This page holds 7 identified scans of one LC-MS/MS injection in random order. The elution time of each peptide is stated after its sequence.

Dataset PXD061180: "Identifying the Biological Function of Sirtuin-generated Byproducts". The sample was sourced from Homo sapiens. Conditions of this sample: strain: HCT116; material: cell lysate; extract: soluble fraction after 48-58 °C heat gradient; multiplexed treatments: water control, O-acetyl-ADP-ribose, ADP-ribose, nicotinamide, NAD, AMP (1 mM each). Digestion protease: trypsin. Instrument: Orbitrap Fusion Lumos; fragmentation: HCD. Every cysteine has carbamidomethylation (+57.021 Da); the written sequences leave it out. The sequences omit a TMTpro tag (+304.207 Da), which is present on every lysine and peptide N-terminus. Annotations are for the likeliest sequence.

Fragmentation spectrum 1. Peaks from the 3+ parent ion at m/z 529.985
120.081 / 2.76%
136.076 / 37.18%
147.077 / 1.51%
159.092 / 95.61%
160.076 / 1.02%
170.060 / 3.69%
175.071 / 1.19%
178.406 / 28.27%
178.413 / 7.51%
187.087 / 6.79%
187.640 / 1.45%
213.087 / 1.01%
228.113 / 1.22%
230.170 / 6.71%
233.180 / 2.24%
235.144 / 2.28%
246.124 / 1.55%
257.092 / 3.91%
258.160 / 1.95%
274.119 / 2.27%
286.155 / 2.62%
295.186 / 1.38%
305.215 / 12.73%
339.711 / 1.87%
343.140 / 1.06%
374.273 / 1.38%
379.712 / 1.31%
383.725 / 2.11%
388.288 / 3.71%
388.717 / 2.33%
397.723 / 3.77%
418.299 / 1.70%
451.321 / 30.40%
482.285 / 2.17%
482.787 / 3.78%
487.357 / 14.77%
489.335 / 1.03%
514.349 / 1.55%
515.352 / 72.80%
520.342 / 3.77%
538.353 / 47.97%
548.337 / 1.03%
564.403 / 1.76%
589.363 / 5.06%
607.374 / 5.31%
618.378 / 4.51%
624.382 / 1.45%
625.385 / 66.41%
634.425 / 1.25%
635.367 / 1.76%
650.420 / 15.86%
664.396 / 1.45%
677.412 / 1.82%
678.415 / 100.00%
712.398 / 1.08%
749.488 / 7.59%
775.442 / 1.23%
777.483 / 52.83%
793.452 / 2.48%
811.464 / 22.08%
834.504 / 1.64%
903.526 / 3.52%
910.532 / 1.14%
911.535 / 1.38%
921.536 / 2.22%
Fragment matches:
451.321 → y1 +K
538.353 → y2 +S
625.385 → y3 +S
811.464 → y4 +W
910.532 → y5 +V
515.352 → b2 +PI
678.415 → b3 +Y
777.483 → b4 +V
520.342 → y2-H2O
607.374 → y3-H2O
793.452 → y4-H2O
397.723 → y4-NH3++
374.273 → a1
487.357 → a2
650.420 → a3
749.488 → a4
147.077 → int SS-CO
175.071 → int SS
246.124 → int WS-CO
258.160 → int VW-CO
274.119 → int WS
286.155 → int VW
136.076 → imm Y
159.092 → imm W
305.215 → whole tag
Candidate peptides:
1. PIYVWSSK [99%]
Eluted at 55.3 min

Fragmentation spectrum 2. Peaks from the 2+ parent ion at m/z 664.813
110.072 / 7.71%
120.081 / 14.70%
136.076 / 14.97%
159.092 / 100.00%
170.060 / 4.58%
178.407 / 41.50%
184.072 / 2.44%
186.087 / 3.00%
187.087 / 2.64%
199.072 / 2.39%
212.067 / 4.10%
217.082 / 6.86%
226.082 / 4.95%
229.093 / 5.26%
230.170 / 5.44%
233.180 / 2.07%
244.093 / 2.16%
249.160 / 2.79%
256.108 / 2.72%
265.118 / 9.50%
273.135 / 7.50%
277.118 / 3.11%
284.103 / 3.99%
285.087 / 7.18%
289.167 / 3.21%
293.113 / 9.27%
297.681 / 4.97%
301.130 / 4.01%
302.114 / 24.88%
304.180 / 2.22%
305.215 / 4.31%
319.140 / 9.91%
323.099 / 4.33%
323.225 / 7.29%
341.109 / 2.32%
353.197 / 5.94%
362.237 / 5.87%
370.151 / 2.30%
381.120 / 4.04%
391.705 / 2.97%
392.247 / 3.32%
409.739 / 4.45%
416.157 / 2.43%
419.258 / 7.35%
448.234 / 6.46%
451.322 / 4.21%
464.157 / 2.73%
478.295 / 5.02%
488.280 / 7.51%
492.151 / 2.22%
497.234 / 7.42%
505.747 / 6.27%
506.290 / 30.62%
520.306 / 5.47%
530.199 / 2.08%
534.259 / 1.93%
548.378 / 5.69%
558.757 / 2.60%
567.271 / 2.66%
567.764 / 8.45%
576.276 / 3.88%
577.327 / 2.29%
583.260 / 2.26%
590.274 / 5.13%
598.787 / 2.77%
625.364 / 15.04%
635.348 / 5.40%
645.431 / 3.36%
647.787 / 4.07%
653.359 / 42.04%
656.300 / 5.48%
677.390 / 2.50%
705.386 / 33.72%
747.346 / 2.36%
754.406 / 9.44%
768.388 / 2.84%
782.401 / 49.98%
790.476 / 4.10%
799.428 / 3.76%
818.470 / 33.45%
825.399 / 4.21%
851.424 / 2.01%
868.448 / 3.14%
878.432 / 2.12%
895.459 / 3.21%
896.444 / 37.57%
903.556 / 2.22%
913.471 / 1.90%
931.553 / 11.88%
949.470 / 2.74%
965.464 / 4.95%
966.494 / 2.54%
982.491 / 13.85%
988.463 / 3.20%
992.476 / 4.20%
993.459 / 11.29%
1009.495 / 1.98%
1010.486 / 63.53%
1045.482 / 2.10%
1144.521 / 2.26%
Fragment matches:
319.140 → y2 +WN
362.237 → b1 +G
419.258 → b2 +G
506.290 → b3 +S
653.359 → b4 +F
782.401 → b5 +E
896.444 → b6 +N
1010.486 → b7 +N
301.130 → y2-H2O
302.114 → y2-NH3
416.157 → y3-NH3
530.199 → y4-NH3
488.280 → b3-H2O
635.348 → b4-H2O
878.432 → b6-H2O
992.476 → b7-H2O
993.459 → b7-NH3
478.295 → a3
625.364 → a4
754.406 → a5
868.448 → a6
982.491 → a7
656.300 → precursor-NH3++
226.082 → int EN-H2O
229.093 → int NN
244.093 → int EN
277.118 → int FE
120.081 → imm F
159.092 → imm W
305.215 → whole tag
Candidate peptides:
1. GGSFENNWN [99%]
Eluted at 22.6 min

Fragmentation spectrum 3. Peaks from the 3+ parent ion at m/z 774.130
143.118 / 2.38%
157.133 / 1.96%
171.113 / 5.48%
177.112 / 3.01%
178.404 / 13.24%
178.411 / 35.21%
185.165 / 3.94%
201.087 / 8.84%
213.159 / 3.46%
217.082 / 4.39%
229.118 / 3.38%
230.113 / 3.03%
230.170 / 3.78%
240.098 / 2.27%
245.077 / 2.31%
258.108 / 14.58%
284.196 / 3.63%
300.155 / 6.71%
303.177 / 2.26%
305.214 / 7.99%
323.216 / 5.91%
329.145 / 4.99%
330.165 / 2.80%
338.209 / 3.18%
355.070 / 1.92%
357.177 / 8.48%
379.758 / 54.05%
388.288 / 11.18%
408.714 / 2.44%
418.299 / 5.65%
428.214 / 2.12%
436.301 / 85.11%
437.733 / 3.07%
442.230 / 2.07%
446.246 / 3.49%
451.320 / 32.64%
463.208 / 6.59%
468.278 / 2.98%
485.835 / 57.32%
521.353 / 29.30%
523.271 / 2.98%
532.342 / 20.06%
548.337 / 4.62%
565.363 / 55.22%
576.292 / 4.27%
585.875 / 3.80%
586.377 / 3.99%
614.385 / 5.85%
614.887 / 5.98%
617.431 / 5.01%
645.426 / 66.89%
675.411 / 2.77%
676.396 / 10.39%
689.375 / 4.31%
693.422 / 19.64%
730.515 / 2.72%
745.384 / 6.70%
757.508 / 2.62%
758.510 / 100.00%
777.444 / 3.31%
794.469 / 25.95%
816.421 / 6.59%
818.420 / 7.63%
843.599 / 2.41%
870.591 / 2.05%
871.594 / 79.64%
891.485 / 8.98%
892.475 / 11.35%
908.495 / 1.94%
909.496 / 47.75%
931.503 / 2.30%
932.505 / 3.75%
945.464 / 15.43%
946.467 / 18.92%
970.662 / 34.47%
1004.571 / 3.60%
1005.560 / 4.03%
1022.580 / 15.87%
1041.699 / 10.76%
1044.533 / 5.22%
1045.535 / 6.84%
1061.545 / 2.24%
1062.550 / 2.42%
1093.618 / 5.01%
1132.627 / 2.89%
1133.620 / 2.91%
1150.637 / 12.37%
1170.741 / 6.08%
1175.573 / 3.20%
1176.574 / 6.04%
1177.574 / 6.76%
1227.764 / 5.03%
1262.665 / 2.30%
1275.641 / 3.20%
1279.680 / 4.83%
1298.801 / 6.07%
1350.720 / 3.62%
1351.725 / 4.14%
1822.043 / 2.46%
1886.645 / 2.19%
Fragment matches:
451.320 → y1 +K
565.363 → y2 +N
693.422 → y3 +Q
794.469 → y4 +T
909.496 → y5 +D
1022.580 → y6 +I
1093.618 → y7 +A
1150.637 → y8 +G
1279.680 → y9 +E
1350.720 → y10 +A
418.299 → b1 +L
532.342 → b2 +N
645.426 → b3 +I
758.510 → b4 +I
871.594 → b5 +I
970.662 → b6 +V
1041.699 → b7 +A
1170.741 → b8 +E
1227.764 → b9 +G
1298.801 → b10 +A
548.337 → y2-NH3
675.411 → y3-H2O
676.396 → y3-NH3
777.444 → y4-NH3
891.485 → y5-H2O
892.475 → y5-NH3
446.246 → y5-H2O++
1004.571 → y6-H2O
1005.560 → y6-NH3
1132.627 → y8-H2O
1133.620 → y8-NH3
1262.665 → y9-NH3
617.431 → a3
730.515 → a4
843.599 → a5
143.118 → int VA-CO
171.113 → int VA
185.165 → int IV-CO
201.087 → int AE
213.159 → int IV
217.082 → int DT
229.118 → int ID
230.113 → int TQ
240.098 → int AEG-H2O
258.108 → int AEG
284.196 → int IVA
300.155 → int VAE
329.145 → int AEGA
330.165 → int IDT
357.177 → int VAEG
305.214 → whole tag
1351.725 → y10 isotope
Candidate peptides:
1. LNIIIVAEGAIDTQNK [99%]
Eluted at 88.1 min

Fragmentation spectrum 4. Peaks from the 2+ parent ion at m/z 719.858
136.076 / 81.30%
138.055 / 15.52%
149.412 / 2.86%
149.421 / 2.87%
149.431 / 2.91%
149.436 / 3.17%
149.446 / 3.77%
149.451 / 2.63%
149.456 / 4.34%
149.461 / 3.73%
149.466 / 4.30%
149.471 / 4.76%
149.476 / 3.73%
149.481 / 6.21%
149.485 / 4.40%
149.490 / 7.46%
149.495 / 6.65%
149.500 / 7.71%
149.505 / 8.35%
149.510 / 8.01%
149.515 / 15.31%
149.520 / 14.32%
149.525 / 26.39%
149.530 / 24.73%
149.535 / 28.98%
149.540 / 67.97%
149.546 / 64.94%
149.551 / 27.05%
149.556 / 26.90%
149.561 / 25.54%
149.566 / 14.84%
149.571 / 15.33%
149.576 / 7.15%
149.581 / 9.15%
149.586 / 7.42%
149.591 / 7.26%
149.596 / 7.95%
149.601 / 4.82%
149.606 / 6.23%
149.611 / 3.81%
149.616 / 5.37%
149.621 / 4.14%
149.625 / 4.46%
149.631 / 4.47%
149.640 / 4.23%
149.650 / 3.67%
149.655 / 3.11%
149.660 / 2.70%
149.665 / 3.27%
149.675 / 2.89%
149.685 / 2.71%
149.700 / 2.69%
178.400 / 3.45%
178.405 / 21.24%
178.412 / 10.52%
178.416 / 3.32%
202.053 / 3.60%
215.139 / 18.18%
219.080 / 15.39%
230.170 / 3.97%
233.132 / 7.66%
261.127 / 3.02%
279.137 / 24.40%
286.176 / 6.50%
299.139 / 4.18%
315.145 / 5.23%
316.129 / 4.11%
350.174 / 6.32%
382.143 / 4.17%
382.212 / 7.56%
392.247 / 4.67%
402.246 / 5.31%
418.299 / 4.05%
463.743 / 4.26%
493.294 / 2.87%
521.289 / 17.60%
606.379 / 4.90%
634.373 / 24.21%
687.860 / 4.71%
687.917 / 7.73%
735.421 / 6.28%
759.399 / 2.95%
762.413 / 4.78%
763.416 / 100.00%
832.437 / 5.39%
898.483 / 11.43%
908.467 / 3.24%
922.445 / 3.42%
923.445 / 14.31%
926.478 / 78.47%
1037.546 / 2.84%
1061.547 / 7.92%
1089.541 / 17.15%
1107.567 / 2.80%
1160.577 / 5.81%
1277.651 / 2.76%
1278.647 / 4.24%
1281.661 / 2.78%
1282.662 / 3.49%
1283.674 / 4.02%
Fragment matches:
279.137 → y2 +M[+15.9949]L
350.174 → y3 +A
392.247 → b1 +S
521.289 → b2 +E
634.373 → b3 +I
763.416 → b4 +E
926.478 → b5 +Y
1089.541 → b6 +Y
1160.577 → b7 +A
215.139 → y2-CH4SO
261.127 → y2-H2O
286.176 → y3-CH4SO
908.467 → b5-H2O
493.294 → a2
606.379 → a3
735.421 → a4
898.483 → a5
1061.547 → a6
687.860 → precursor-CH4SO++
382.143 → int YAM[+15.9949]
136.076 → imm Y
Candidate peptides:
1. SEIEYYAM[+15.9949]L [99%]
Eluted at 58.1 min

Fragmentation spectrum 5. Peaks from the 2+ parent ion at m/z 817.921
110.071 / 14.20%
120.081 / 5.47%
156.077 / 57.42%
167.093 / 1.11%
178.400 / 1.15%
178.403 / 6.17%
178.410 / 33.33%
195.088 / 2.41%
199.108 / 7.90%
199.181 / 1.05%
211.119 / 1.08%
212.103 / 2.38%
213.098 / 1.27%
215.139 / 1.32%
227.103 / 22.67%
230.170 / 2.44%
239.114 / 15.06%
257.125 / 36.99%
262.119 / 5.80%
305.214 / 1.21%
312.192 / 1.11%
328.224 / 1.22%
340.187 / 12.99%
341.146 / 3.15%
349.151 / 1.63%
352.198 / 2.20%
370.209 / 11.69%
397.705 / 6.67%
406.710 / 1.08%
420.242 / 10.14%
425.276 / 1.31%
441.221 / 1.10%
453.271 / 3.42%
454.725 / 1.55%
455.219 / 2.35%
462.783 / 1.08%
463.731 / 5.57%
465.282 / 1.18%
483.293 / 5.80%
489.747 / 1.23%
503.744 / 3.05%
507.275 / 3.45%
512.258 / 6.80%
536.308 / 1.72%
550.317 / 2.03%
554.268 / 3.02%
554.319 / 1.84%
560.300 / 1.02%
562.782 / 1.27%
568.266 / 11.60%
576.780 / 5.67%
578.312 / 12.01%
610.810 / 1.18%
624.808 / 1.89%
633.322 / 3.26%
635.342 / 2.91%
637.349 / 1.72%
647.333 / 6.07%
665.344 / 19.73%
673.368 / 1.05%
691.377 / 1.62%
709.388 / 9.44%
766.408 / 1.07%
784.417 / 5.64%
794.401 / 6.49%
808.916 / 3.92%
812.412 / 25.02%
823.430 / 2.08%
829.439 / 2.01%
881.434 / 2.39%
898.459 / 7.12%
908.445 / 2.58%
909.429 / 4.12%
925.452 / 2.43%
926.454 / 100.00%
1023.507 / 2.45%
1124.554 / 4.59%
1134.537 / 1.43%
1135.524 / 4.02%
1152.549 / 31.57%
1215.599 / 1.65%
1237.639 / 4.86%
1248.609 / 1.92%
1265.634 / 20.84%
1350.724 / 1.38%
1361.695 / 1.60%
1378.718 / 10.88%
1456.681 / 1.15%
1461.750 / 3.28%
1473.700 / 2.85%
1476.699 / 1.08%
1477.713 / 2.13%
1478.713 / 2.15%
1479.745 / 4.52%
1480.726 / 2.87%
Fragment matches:
156.077 → y1 +H
257.125 → y2 +T
370.209 → y3 +L
483.293 → y4 +L
709.388 → y6 +PE
823.430 → y7 +N
1215.599 → y11
420.242 → b1 +D
507.275 → b2 +S
578.312 → b3 +A
665.344 → b4 +S
812.412 → b5 +F
926.454 → b6 +N
1023.507 → b7 +P
1152.549 → b8 +E
1265.634 → b9 +L
1378.718 → b10 +L
239.114 → y2-H2O
352.198 → y3-H2O
465.282 → y4-H2O
691.377 → y6-H2O
560.300 → b3-H2O
647.333 → b4-H2O
794.401 → b5-H2O
908.445 → b6-H2O
909.429 → b6-NH3
1134.537 → b8-H2O
1135.524 → b8-NH3
1248.609 → b9-NH3
1361.695 → b10-NH3
1461.750 → b11-H2O
550.317 → a3
637.349 → a4
784.417 → a5
898.459 → a6
1124.554 → a8
1237.639 → a9
1350.724 → a10
808.916 → precursor-H2O++
199.108 → int PE-CO
212.103 → int NP
215.139 → int LT
227.103 → int PE
262.119 → int FN
328.224 → int LLT
340.187 → int PEL
341.146 → int NPE
349.151 → int SFN
453.271 → int PELL
554.319 → int PELLT
110.071 → imm H
120.081 → imm F
305.214 → whole tag
Candidate peptides:
1. DSASFNPELLTH [99%]
Eluted at 41.4 min

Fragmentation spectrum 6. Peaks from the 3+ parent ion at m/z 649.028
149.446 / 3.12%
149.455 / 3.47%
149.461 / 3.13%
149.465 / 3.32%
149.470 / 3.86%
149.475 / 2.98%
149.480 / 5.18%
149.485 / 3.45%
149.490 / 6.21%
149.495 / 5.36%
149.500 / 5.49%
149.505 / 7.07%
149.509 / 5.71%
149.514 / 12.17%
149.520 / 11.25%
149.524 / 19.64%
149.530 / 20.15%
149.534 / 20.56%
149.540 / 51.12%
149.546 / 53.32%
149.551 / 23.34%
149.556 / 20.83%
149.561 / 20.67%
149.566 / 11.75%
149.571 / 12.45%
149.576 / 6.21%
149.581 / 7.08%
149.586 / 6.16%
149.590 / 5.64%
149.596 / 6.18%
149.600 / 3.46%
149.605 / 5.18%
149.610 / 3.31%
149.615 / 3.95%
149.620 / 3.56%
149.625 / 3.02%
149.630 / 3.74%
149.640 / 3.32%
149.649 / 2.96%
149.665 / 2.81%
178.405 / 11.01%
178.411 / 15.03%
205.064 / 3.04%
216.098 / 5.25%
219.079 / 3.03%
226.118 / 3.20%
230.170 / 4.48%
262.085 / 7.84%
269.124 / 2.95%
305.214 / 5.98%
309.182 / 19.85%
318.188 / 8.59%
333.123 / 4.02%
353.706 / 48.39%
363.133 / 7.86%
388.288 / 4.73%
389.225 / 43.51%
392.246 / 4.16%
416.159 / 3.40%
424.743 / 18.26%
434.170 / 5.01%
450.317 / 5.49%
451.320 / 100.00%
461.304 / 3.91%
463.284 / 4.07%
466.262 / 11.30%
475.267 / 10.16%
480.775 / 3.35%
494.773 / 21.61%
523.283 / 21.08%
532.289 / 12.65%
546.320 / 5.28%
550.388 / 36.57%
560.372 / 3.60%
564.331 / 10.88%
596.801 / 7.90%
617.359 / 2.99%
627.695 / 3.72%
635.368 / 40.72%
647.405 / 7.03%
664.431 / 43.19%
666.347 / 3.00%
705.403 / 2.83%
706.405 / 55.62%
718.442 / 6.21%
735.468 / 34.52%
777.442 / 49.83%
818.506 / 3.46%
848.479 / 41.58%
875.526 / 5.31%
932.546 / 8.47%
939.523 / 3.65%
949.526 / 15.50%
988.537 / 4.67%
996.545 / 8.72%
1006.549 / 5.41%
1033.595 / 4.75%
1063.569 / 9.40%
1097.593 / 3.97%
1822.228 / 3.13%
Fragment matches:
451.320 → y1 +K
550.388 → y2 +V
664.431 → y3 +N
735.468 → y4 +A
939.523 → y6 +GM[+15.9949]
996.545 → y7 +G
1097.593 → y8 +T
392.246 → b1 +S
463.284 → b2 +A
564.331 → b3 +T
635.368 → b4 +A
706.405 → b5 +A
777.442 → b6 +A
848.479 → b7 +A
949.526 → b8 +T
1006.549 → b9 +G
1063.569 → b10 +G
647.405 → y3-NH3
718.442 → y4-NH3
818.506 → y5-CH4SO
875.526 → y6-CH4SO
932.546 → y7-CH4SO
1033.595 → y8-CH4SO
546.320 → b3-H2O
617.359 → b4-H2O
988.537 → b9-H2O
627.695 → precursor-CH4SO+++
216.098 → int TGG
262.085 → int GGM[+15.9949]
333.123 → int M[+15.9949]AN
363.133 → int TGGM[+15.9949]
305.214 → whole tag
Candidate peptides:
1. SATAAAATGGM[+15.9949]ANVK [99%]
Eluted at 12.1 min

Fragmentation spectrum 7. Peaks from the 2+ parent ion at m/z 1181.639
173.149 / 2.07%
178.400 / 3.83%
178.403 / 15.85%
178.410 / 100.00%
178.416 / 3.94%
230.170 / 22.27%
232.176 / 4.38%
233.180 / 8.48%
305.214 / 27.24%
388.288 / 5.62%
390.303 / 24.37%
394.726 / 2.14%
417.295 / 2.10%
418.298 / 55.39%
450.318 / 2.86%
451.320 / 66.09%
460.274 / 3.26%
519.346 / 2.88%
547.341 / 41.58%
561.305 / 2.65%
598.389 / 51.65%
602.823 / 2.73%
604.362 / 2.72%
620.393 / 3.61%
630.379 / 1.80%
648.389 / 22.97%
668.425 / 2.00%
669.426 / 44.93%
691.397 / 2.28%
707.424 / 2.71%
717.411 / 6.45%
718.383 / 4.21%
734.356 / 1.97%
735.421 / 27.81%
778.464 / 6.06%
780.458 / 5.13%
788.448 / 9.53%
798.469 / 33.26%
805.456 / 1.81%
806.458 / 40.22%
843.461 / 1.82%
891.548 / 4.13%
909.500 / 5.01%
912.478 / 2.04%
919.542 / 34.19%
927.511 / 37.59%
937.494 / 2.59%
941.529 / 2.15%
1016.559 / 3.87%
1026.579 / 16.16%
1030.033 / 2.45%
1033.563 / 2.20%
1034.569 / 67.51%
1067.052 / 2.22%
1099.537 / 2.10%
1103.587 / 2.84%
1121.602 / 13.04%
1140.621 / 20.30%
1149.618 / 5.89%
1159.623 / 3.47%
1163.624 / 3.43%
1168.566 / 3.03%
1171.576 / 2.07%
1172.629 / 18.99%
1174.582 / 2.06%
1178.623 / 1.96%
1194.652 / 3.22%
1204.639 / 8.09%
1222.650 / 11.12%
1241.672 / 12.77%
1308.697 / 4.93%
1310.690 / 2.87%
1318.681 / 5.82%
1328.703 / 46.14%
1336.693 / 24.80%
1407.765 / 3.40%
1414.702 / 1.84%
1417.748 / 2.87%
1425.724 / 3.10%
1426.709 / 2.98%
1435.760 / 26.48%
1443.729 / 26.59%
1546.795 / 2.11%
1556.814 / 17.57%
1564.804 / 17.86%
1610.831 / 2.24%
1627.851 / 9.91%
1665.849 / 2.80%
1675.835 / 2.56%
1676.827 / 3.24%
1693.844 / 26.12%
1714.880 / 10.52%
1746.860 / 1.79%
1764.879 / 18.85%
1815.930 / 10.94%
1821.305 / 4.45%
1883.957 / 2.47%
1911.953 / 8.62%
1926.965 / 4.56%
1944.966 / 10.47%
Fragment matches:
451.320 → y1 +K
598.389 → y2 +F
669.426 → y3 +A
798.469 → y4 +E
927.511 → y5 +E
1026.579 → y6 +V
1140.621 → y7 +N
1241.672 → y8 +T
1328.703 → y9 +S
1443.729 → y10 +D
1556.814 → y11 +L
1627.851 → y12 +A
1714.880 → y13 +S
1815.930 → y14 +T
1944.966 → y15 +E
418.298 → b1 +I
547.341 → b2 +E
648.389 → b3 +T
735.421 → b4 +S
806.458 → b5 +A
919.542 → b6 +L
1034.569 → b7 +D
1121.602 → b8 +S
1222.650 → b9 +T
1336.693 → b10 +N
1435.760 → b11 +V
1564.804 → b12 +E
1693.844 → b13 +E
1764.879 → b14 +A
1911.953 → b15 +F
780.458 → y4-H2O
909.500 → y5-H2O
1310.690 → y9-H2O
1425.724 → y10-H2O
1426.709 → y10-NH3
1610.831 → y12-NH3
1926.965 → y15-H2O
630.379 → b3-H2O
717.411 → b4-H2O
788.448 → b5-H2O
1016.559 → b7-H2O
1103.587 → b8-H2O
1204.639 → b9-H2O
1318.681 → b10-H2O
1417.748 → b11-H2O
1546.795 → b12-H2O
1675.835 → b13-H2O
1676.827 → b13-NH3
1746.860 → b14-H2O
390.303 → a1
519.346 → a2
620.393 → a3
707.424 → a4
778.464 → a5
891.548 → a6
1194.652 → a9
1308.697 → a10
1407.765 → a11
1665.849 → a13
1883.957 → a15
1172.629 → precursor-H2O++
305.214 → whole tag
Candidate peptides:
1. IETSALDSTNVEEAFK [99%]
Eluted at 68.7 min